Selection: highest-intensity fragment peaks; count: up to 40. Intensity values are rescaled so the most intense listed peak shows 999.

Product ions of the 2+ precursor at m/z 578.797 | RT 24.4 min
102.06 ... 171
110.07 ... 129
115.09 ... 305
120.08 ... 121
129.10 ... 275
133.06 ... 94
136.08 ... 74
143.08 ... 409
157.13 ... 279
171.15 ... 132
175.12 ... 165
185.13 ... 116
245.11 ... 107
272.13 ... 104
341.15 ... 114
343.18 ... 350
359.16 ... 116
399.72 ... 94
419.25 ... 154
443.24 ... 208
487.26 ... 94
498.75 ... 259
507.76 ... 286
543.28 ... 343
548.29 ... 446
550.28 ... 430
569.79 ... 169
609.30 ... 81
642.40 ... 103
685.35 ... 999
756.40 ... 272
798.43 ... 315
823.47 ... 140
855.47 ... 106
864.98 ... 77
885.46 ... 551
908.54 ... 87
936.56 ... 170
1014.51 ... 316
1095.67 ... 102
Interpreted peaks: {"y1 +R": 175.12, "y3 +IM": 419.25, "y4 +E": 548.29, "y7 +HTV": 885.46, "y7^2": 443.24, "b3 +VDG": 272.13, "b6 +HTV": 609.30, "precursor-H2O^2": 569.79, "imm. E": 102.06, "imm. H": 110.07}
Candidates, best first:
#1 VDGHTVEIMR | 90%
Mods: none; Formula: C48H81N15O16S; Backbone bonds with an ion: 4 of 9

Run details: The sample comes from Desulfofundulus sp. TPOSR. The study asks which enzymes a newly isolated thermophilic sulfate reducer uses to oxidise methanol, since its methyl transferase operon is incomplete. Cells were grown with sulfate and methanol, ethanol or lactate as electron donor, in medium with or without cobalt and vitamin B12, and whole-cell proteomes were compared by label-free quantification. The sample: strain: TPOSR (DSM 110707); genome: GCF_011393055.1; material: cells; treatment: methanol (20 mM) as electron donor; time: mid-exponential phase. The protease used was trypsin. Acquisition details: instrument Orbitrap Exploris 480, fragmentation HCD.